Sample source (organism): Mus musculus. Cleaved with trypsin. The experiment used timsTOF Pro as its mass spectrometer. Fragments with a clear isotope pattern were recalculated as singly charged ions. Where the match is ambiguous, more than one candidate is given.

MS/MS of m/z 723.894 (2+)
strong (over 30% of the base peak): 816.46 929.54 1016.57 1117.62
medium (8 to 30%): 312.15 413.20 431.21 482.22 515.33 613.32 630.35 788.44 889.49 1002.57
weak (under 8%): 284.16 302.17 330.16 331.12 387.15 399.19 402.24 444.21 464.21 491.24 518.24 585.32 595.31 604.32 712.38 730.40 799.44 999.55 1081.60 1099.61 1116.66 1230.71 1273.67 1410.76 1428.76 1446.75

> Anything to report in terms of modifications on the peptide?
No.

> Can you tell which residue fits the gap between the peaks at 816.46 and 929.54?
Here the gap is 113.08, a match for leucine or isoleucine (L/I) with its residue mass of 113.08.

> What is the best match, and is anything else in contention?
DTITSIVSDLNIR
Chance of being right: 0.99
Other candidates: none in contention

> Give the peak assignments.
mz,ion
402.24,y3 +NIR
515.33,y4 +L
630.35,y5 +D
816.46,y7 +VS
929.54,y8 +I
1016.57,y9 +S
1117.62,y10 +T
1230.71,y11 +I
330.16,b3 +DTI
431.21,b4 +T
518.24,b5 +S
730.40,b7 +IV
999.55,y9-NH3
1099.61,y10-H2O
312.15,b3-H2O
413.20,b4-H2O
613.32,b6-H2O
712.38,b7-H2O
302.17,a3

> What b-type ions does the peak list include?
b3, b4, b5 and b7.